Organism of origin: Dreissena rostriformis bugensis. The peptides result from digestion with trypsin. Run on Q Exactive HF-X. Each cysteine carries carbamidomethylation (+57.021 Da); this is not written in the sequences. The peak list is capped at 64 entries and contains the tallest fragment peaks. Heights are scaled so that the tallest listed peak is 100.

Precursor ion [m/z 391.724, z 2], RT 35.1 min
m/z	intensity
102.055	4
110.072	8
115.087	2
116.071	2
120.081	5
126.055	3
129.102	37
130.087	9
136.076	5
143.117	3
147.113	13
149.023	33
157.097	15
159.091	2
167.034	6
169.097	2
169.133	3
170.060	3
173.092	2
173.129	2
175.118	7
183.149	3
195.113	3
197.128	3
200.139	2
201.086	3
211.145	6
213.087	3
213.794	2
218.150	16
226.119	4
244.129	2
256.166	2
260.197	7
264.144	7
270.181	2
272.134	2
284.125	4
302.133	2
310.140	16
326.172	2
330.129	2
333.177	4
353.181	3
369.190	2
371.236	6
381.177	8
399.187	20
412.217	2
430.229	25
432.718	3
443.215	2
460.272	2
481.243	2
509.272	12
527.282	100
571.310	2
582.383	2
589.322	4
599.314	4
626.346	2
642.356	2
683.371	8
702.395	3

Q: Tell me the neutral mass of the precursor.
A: 781.433 Da, calculated as (m/z − 1.00728) × 2.

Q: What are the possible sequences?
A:
1. VGVPPDAK 99%

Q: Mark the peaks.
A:
147.113: y1
218.150: y2
333.177: y3
430.229: y4
527.282: y5
264.144: y5++
626.346: y6
683.371: y7
157.097: b2
256.166: b3
130.087: y1-NH3
200.139: y2-H2O
412.217: y4-H2O
509.272: y5-H2O
129.102: a2
169.133: VP-CO internal
195.113: PP internal
197.128: VP internal
213.087: PD internal
284.125: PDA internal
310.140: PPD internal
381.177: PPDA internal

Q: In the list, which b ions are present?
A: b2 and b3.

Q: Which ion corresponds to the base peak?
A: Identity of m/z 527.282: y5 - the last 5 residues (PPDAK), charge 1+.

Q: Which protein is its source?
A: Uncharacterized protein (DPMN_088268, A0A9D4KUQ6, Dreissena polymorpha), residues 104 to 111.